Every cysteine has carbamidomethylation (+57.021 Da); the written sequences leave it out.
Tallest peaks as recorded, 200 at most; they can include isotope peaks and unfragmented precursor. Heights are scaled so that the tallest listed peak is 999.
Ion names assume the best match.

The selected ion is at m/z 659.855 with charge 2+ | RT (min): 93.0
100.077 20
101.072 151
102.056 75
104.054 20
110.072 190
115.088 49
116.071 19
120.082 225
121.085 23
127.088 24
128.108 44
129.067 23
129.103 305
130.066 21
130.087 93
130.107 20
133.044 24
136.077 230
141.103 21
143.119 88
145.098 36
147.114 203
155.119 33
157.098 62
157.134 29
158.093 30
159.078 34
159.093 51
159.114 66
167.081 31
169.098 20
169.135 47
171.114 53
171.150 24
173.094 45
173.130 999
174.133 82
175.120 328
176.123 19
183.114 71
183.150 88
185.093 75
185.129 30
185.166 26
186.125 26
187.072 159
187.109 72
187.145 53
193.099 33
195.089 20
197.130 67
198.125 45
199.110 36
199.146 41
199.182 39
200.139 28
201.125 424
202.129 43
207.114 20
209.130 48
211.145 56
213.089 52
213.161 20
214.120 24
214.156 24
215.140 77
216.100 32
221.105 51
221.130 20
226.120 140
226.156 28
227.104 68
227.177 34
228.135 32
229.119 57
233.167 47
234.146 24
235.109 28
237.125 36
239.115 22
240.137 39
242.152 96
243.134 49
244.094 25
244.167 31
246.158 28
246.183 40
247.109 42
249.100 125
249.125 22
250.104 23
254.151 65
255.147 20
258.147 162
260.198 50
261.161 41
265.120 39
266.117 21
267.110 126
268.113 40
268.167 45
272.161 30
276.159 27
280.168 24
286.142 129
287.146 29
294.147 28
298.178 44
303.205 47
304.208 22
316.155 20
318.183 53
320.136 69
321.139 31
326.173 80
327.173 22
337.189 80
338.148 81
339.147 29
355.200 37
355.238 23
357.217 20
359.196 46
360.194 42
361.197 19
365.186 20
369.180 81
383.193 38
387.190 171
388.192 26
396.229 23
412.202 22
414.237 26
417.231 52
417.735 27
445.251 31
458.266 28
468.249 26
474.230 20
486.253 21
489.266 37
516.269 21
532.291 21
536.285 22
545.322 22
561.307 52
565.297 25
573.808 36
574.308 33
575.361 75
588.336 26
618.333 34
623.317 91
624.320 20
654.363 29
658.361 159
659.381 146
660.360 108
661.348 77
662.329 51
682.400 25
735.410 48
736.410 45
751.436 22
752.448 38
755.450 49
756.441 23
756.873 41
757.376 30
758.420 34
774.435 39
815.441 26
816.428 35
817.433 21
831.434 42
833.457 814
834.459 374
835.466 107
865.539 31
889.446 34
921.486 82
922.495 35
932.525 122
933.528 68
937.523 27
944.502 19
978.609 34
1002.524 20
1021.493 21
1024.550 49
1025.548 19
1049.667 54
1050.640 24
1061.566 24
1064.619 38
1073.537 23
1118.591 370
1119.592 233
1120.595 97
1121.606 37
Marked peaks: 175.120 is y1, 536.285 is y4, 623.317 is y5, 833.457 is y7, 417.231 is y7 2+, 932.525 is y8, 1061.566 is y9, 1118.591 is y10, 201.125 is b2, 258.147 is b3, 387.190 is b4, 158.093 is y1-NH3, 360.194 is y6-NH3 2+, 815.441 is y7-H2O, 816.428 is y7-NH3, 183.114 is b2-H2O, 240.137 is b3-H2O, 369.180 is b4-H2O, 468.249 is b5-H2O, 565.297 is b6-H2O, 173.130 is a2, 359.196 is a4, 129.103 is int. VG-CO, 157.098 is int. VG, 159.078 is int. GE-CO, 169.135 is int. VP-CO, 183.150 is int. PI-CO, 187.072 is int. GE, 197.130 is int. VP, 207.114 is int. SF-CO, 211.145 is int. PI, 229.119 is int. EV, 235.109 is int. SF, 280.168 is int. PIS-H2O, 286.142 is int. VGE, 298.178 is int. PIS, 326.173 is int. EVP, 383.193 is int. GEVP, 445.251 is int. PISF, 102.056 is immonium E, 120.082 is immonium F, 121.085 is immonium F 13C, 130.107 is int. VG-CO 13C, 174.133 is a2 13C, 176.123 is y1 13C, 202.129 is b2 13C, 287.146 is int. VGE 13C, 327.173 is int. EVP 13C, 388.192 is b4 13C, 417.735 is y7 2+ 13C, 624.320 is y5 13C, 817.433 is y7-NH3 13C, 834.459 is y7 13C, 835.466 is y7 13C2, 933.528 is y8 13C, 1119.592 is y10 13C, 1120.595 is y10 13C2, 1121.606 is y10 13C3
Top candidate: TVGEVPISFVDR, probability 0.99
Mods: none; Theoretical neutral mass: 1317.6929 Da; Matched intensity: 51%; Backbone bonds with an ion: 7 of 11; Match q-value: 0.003; Organism: Candida albicans; Measured neutral mass: 1317.695 Da; Cleavage: one end was not made by the enzyme; Stretches of unproven order: T1-V2, P6-I7, F9-D11

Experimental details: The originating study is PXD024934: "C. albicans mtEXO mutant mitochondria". The analysed material came from Candida albicans. Experimental condition: material: isolated mitochondria; extract: FASP trypsin digest. Digestion of the proteins employed trypsin. Acquired on LTQ Orbitrap Elite with HCD.